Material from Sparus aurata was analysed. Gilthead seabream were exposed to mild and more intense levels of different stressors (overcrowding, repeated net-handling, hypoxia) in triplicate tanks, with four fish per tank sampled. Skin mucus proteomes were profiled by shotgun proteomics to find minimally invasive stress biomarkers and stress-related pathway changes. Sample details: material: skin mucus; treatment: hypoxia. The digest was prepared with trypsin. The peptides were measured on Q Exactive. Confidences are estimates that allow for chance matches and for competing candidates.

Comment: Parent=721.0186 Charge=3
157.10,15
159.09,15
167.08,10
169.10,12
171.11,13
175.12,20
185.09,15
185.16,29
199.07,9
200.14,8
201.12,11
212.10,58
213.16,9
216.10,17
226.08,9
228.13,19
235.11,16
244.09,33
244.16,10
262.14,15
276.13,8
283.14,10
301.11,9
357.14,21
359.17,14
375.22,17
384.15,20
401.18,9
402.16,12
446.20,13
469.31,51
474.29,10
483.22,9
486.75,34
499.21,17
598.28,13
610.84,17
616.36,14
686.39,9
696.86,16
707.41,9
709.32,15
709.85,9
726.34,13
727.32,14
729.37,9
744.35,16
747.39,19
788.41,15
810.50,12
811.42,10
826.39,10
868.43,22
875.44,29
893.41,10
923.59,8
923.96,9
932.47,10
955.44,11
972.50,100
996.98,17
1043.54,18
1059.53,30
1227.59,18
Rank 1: NEGTVTAAPNFSPSGDAAVLDK (99%)
Mods: none
Molecular formula: C92H145N25O35
Theoretical neutral mass: 2160.0335 Da
Bonds covered: 13 of 21
Neutral mass: 2160.034 Da
Fragment assignments:
- y2, 262.14
- y3, 375.22
- y4, 474.29
- y6, 616.36
- y8, 788.41
- y9, 875.44
- y10, 972.50
- y10++, 486.75
- y11, 1059.53
- b2, 244.09
- b3, 301.11
- b4, 402.16
- b8, 744.35
- b10, 955.44
- b2-H2O, 226.08
- b4-H2O, 384.15
- b5-H2O, 483.22
- b8-H2O, 726.34
- b8-NH3, 727.32
- a2, 216.10
- APN internal, 283.14
- PSGD internal, 357.14
- PNF internal, 359.17
- PNFS internal, 446.20
- PSGDAA internal, 499.21